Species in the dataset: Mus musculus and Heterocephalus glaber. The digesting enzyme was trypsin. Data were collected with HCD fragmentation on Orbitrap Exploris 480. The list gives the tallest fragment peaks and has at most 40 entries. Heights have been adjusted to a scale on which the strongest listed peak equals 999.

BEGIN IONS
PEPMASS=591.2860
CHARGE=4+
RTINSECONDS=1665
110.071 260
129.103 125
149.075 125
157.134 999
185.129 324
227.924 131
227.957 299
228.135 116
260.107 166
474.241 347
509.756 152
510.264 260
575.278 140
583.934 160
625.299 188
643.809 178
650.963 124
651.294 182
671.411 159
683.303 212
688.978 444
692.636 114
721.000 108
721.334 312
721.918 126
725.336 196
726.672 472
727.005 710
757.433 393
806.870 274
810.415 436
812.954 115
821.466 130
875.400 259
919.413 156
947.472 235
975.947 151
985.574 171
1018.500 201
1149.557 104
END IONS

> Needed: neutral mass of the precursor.
Evaluating 4 × (m/z − 1.00728) gives 2361.115 Da.

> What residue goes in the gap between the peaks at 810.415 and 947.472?
Delta = 137.057; match: histidine (H) (residue mass 137.059).

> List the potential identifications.
ALLNNSHYYHMAHGKDFTSR (99%)

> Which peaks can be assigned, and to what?
110.07 = imm(H); 157.13 = a_2; 185.13 = b_2; 228.14 = LN internal; 474.24 = y_8^2; 509.76 = y_9^2; 510.26 = y_4; 575.28 = y_10^2; 583.93 = y_14^3; 625.30 = y_5; 643.81 = y_11^2; 650.96 = y_16^3; 651.29 = y_16^3 iso1; 688.98 = y_17^3; 725.34 = y_12^2; 726.67 = y_18^3; 727.01 = y_18^3 iso1; 806.87 = y_13^2; 810.42 = y_7; 875.40 = y_14^2; 947.47 = y_8; 975.95 = y_16^2; 1018.50 = y_9; 1149.56 = y_10